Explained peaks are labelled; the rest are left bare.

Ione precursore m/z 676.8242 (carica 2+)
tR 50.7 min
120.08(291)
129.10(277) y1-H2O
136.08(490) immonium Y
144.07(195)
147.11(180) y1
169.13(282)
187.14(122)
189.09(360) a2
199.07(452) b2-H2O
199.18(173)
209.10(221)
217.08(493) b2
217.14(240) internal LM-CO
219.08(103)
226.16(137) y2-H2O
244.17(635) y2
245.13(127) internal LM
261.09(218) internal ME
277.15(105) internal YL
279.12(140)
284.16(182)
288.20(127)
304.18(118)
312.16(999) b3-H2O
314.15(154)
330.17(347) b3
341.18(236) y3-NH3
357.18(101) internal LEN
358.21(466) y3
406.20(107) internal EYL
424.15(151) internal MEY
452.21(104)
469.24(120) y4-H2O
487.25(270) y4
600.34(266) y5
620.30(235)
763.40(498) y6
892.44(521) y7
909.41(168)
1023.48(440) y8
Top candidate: DTLMEYLENPK (prob. 99%)
Modifications: none | Monoisotopic mass: 1351.6330 Da | Error: +0.6 ppm | Cleavages seen: 9 of 10 | Protein match: Cytochrome c, somatic (Cycs, P62897) | Specificity: one end was not made by the enzyme | Order taken from the database: D1-T2

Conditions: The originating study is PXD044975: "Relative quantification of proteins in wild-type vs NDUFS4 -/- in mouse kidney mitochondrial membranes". organism=Mus musculus. Conditions of this sample: material: kidney mitochondrial membranes; genotype: wild type; health: healthy; time: age 4-5 weeks. Digest: trypsin. Setup: Q Exactive HF, HCD.